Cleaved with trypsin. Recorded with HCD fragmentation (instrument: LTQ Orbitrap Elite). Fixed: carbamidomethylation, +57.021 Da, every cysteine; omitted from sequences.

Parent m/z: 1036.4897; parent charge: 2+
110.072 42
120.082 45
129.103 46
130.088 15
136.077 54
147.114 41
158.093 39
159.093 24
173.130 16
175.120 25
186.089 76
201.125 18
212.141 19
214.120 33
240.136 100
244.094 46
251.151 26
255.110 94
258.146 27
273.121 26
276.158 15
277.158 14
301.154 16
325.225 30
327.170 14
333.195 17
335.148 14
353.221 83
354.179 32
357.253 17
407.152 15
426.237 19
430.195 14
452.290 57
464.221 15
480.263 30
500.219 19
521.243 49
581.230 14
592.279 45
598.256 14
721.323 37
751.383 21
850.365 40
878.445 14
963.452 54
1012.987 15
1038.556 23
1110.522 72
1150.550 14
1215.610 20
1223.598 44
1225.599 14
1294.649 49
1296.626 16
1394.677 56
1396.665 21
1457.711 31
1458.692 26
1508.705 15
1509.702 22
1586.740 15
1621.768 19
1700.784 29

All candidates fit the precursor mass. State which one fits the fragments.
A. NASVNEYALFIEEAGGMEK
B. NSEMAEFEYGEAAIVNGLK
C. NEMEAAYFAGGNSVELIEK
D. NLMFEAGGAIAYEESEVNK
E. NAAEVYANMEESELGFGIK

Answer: A (NASVNEYALFIEEAGGMEK).

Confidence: 99%
Annotated peaks: immonium F (120.082), y1-H2O (129.103), y1-NH3 (130.088), immonium Y (136.077), y1 (147.114), a2 (158.093), b2 (186.089), internal VN (214.120), internal NE (244.094), b3-H2O (255.110), y2-H2O (258.146), b3 (273.121), y2 (276.158), internal SVN (301.154), b4-H2O (354.179), internal SVNE (430.195), y4 (464.221), y5 (521.243), y6 (592.279), b6-NH3 (598.256), y7 (721.323), y8 (850.365), y9 (963.452), y10 (1110.522), y11 (1223.598), y12 (1294.649), y13 (1457.711), y14 (1586.740), y15 (1700.784)